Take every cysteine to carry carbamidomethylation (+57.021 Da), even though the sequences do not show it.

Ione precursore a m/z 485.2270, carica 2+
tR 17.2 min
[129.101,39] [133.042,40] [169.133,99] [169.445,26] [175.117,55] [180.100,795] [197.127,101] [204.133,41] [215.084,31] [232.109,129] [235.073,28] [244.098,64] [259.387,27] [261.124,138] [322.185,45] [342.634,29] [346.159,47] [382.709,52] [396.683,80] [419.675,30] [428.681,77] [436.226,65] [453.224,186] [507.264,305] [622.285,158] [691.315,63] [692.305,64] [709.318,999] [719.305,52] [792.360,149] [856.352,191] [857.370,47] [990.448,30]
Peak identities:
mz,ion
175.12,y1 +R
322.19,y2 +F
436.23,y3 +N
507.26,y4 +A
622.29,y5 +D
709.32,y6 +S
856.35,y7 +M(ox)
428.68,y7 2+
261.12,b2 +LM(ox)
691.32,y6-H2O
346.16,y6-H2O 2+
792.36,y7-CH4SO
396.68,y7-CH4SO 2+
419.68,y7-H2O 2+
197.13,b2-CH4SO
453.22,precursor-CH4SO 2+
235.07,M(ox)S internal
ID: LM(ox)SDANFR, 99%
PTMs: oxidation on M2; Theoretical neutral mass: 968.4386 Da; Matched intensity: 63%; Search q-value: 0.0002; Order not fixed by the main ion series: none

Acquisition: Digestion: trypsin. Measured on Orbitrap Exploris 480 (HCD).